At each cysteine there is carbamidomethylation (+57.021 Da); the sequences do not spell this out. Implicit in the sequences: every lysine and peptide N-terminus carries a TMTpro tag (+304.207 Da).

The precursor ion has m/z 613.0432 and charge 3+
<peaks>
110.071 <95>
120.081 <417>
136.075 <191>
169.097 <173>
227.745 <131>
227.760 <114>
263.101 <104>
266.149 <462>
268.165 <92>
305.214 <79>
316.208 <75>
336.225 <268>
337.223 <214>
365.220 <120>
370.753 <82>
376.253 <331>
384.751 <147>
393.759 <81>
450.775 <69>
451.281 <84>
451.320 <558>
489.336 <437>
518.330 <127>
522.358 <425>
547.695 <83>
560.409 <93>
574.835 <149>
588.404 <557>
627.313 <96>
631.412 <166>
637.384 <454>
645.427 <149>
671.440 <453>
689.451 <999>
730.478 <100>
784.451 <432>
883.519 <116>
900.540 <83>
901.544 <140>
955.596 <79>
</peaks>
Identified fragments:
y1: 451.320
y2: 522.358
y3: 637.384
y4: 784.451
y5: 883.519
y8++: 574.835
b1: 376.253
b2: 489.336
b3: 588.404
b4: 689.451
b4-H2O: 671.440
a3: 560.409
int(PA): 169.097
int(FD): 263.101
int(PPA): 266.149
int(PAV): 268.165
int(PPAV): 365.220
int(PPAVFD): 627.313
Imm-F: 120.081
tag ion: 305.214
Leading candidate: ALVTPPAVFDAK (prob. 99%)
Modified residues: only the fixed ones; Monoisotopic mass: 1836.1006 Da; Precursor error: +3.9 ppm; Matched intensity: 73%; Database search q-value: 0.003; From protein: Annexin A3 (ANXA3, P12429); Organism: Homo sapiens; Observed mass: 1836.108 Da

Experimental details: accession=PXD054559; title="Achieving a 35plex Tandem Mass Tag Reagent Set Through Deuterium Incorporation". The sample is from Homo sapiens. The sample: material: cells. Enzymatic digestion was performed using trypsin. Note that fragmentation was by HCD.